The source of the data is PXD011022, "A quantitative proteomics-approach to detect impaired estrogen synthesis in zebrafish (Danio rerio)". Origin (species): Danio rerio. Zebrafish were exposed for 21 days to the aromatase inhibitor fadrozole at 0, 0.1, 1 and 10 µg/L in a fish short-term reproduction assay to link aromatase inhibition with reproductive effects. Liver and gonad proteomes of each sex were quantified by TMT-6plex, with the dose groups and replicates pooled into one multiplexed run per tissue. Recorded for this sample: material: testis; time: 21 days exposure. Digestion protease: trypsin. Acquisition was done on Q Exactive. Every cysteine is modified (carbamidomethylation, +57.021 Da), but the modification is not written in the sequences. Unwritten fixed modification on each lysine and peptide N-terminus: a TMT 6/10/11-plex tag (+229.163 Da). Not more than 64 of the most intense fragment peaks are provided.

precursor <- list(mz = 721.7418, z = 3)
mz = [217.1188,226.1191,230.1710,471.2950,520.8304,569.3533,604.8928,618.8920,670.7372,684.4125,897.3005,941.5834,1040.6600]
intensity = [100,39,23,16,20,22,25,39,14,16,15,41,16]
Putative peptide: GAKPEVPVMPQGTPVPT 90%
Error: -6.4 ppm; Explained intensity: 86%; Cleavages seen: 6 of 16; Species: Danio rerio; Measured neutral mass: 2162.204 Da
Fragment matches: 217.1188: y2; 941.5834: b5; 471.2950: b5(2+); 1040.6600: b6; 520.8304: b6(2+); 569.3533: b7(2+); 618.8920: b8(2+); 684.4125: b9(2+); 226.1191: PQ internal; 230.1710: intact tag